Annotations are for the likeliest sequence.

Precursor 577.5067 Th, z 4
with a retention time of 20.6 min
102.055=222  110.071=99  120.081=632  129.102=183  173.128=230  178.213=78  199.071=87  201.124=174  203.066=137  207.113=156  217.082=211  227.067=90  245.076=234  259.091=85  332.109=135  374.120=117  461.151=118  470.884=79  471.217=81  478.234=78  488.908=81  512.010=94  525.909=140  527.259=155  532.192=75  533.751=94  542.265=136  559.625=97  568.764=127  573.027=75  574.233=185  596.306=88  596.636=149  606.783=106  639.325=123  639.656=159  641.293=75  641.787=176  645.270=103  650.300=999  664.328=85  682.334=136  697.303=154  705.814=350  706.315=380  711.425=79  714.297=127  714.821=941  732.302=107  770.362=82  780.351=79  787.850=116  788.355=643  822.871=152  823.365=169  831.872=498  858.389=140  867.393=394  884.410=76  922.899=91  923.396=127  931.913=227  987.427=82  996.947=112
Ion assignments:
102.06	imm. E
110.07	imm. H
120.08	imm. F
129.10	y1-H2O
173.13	a2
199.07	internal ES-H2O
201.12	b2
203.07	internal SD
217.08	internal ES
227.07	internal DE-H2O
245.08	internal DE
259.09	internal EE
332.11	internal SDE
374.12	internal DEE
461.15	internal SDEE
478.23	y8++
525.91	y13+++
527.26	y4
533.75	y9-NH3++
542.27	y9++
574.23	b5
606.78	y10++
641.29	y11-H2O++
641.79	y11-NH3++
645.27	b6
650.30	y11++
705.81	y12-H2O++
706.32	y12-NH3++
714.30	b7-H2O
714.82	y12++
732.30	b7
788.36	y13++
822.87	y14-H2O++
823.37	y14-NH3++
831.87	y14++
858.39	y15-H2O++
867.39	y15++
884.41	y7
922.90	y16-H2O++
923.40	y16-NH3++
931.91	y16++
987.43	y17-H2O++
Hits: {"LSDEEASFESEQANKDHNEK": "99%"}
Modified residues: none | Molecular formula: C94H143N27O41 | Bonds covered: 12 of 19 | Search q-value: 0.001 | Precursor neutral mass: 2305.998 Da | Cleavage: one end was not made by the enzyme

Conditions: Sample details: run type: standard; material: synthetic tryptic peptide pool. The fragmentation method was HCD, and the measurements were made on Orbitrap Fusion ETD. Sample: chemically synthesised peptides.